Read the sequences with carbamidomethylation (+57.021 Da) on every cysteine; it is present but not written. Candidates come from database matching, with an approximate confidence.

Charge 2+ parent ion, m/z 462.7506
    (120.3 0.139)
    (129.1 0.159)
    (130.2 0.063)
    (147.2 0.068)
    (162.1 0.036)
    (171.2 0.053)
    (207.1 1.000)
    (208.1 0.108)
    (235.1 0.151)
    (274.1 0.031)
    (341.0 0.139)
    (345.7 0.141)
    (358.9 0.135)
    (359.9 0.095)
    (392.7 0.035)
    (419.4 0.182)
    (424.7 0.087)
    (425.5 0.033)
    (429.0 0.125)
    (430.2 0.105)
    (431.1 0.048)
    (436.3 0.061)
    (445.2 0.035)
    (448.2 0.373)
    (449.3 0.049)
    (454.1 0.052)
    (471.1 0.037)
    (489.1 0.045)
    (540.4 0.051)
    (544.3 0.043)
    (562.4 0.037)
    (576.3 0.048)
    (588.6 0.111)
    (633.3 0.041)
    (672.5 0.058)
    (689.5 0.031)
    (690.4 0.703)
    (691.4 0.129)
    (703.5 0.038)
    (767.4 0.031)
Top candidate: SFGGKPGFK
Conf.: 0.99
Not ruled out: none in contention
Formula: C44H65N11O11; Theoretical neutral mass: 923.4865 Da; Mass error: +0.2 ppm; Backbone bonds with an ion: 6 of 8; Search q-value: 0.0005; From protein: Pseudouridine synthase (KEC54_21785, A0AAX3WC06); Stretches of unproven order: P6-F8
Annotation: y1 = 147.2, y4 = 448.2, y5 = 576.3, y6 = 633.3, y7 = 690.4, y7++ = 345.7, y8++ = 419.4, b2 = 235.1, y1-H2O = 129.1, y7-H2O = 672.5, b3-H2O = 274.1, a2 = 207.1, F immonium = 120.3, y7 M+1 = 691.4

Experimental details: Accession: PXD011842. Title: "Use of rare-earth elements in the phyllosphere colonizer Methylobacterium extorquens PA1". The specimen is from Methylorubrum extorquens PA1. The sample: strain: PA1; material: bacterial cells. Digest: trypsin. Fragment spectra were generated by HCD and measured on Orbitrap Fusion. Fragment tolerance: 0.5 m/z.